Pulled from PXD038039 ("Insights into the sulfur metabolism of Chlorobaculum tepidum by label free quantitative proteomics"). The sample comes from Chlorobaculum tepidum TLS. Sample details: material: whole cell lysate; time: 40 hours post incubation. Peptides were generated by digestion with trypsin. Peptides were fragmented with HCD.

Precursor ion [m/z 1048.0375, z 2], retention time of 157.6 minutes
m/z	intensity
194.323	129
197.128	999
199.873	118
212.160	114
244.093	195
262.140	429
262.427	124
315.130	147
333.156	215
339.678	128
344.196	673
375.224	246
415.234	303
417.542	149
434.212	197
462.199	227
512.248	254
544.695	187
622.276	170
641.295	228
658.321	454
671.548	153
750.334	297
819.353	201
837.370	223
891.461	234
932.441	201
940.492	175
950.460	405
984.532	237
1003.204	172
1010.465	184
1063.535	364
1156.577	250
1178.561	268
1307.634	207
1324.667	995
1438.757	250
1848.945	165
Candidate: PVFANELPAHQGMQSLIDK
How sure: 99%
Not ruled out: -
Chemical formula: C93H147N25O28S
Share of listed intensity explained: 60%
Cleavages seen: 9 of 18
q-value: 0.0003
Species: Chlorobaculum tepidum
Neutral mass: 2094.060 Da
Peptide ends: one end was not made by the enzyme
Residues the ladder does not order: P1-V2, N5-E6, P8-A9, H10-Q11, G12-L16, D18-K19
Marked peaks:
m/z 197.128: b2
m/z 244.093: int. NE
m/z 262.140: y2
m/z 315.130: int. ANE
m/z 333.156: int. FAN
m/z 344.196: b3
m/z 375.224: y3
m/z 415.234: b4
m/z 434.212: int. PAHQ
m/z 462.199: int. FANE
m/z 512.248: b5-NH3
m/z 622.276: int. PAHQGM
m/z 641.295: b6-NH3
m/z 658.321: b6
m/z 891.461: y8
m/z 1156.577: y10
m/z 1307.634: y12-NH3
m/z 1324.667: y12